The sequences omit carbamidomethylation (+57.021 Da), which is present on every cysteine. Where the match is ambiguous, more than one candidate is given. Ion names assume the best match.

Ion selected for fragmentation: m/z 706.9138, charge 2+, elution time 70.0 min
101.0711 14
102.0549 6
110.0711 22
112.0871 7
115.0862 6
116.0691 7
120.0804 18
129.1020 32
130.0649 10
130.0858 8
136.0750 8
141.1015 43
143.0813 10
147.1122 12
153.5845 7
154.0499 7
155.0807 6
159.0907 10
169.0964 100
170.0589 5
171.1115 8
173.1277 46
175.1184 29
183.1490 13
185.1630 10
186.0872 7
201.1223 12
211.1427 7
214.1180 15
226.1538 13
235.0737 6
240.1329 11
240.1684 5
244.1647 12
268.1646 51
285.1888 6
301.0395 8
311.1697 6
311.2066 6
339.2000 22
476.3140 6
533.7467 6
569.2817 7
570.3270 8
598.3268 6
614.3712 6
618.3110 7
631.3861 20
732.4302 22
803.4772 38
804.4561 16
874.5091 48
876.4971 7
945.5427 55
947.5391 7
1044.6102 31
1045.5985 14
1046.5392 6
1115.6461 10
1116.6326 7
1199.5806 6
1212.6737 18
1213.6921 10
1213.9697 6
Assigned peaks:
y9 945.5427
internal-VPA 268.1646
y8 874.5091
a2 173.1277
y7 803.4772
y10 1044.6102
y1 175.1184
internal-PAVA 339.2000
y6 732.4302
y5 631.3861
F immonium 120.0804
internal-AAA 214.1180
b2 201.1223
y11 1115.6461
R-NH3 immonium 112.0871
y5-NH3 614.3712
Putative IDs: {"TVPAVAAATPFVLR": 0.99}
Theoretical neutral mass: 1411.8187 Da
Precursor error: -4.0 ppm
Matched intensity: 43%
Bond coverage: 9 of 13
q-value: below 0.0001
Neutral mass: 1411.813 Da

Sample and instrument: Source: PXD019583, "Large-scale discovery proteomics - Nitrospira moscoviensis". Material from Nitrospira moscoviensis was analysed. Sample conditions: run type: fraction series; strain: M-1; genome: NZ_CP011801.1; material: cells; medium: NOB mineral salts medium with nitrite; setting: membrane bioreactor, steady state; extract: soluble protein fraction, high pH reversed-phase fractionated; fraction: high pH fraction 8. Digestion was done with trypsin. Note that the instrument was Q Exactive.